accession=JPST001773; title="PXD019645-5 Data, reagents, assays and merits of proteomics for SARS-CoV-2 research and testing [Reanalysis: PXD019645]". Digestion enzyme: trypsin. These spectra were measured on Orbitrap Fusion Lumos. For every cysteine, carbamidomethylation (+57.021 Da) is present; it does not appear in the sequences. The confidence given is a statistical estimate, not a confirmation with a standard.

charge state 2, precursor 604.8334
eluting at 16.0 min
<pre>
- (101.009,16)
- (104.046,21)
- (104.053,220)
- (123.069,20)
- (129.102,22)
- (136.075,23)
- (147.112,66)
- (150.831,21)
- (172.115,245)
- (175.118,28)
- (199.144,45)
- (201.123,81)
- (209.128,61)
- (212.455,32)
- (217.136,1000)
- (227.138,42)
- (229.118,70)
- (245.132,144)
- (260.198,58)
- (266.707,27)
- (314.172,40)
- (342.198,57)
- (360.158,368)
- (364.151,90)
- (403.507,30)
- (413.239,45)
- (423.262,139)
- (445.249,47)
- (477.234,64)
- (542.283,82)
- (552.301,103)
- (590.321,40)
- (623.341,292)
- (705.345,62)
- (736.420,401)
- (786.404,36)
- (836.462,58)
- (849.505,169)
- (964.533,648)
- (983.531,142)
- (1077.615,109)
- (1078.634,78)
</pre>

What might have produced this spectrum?
MLDILAEYLK
ID confidence: secure

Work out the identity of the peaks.
imm M (104.053), y1-H2O (129.102), imm Y (136.075), y1 (147.112), LD-CO internal (201.123), a2 (217.136), LD internal (229.118), b2 (245.132), y2 (260.198), LAE internal (314.172), b3 (360.158), AEY internal (364.151), DILA internal (413.239), y3 (423.262), LAEY internal (477.234), y4 (552.301), y5 (623.341), y6 (736.420), b7 (786.404), y7 (849.505), y8 (964.533), y9 (1077.615)

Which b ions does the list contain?
b2, b3 and b7.

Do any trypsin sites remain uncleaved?
It has none.

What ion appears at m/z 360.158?
Assignment for m/z 360.158: b3, i.e. the first 3 residues (MLD), charge 1+.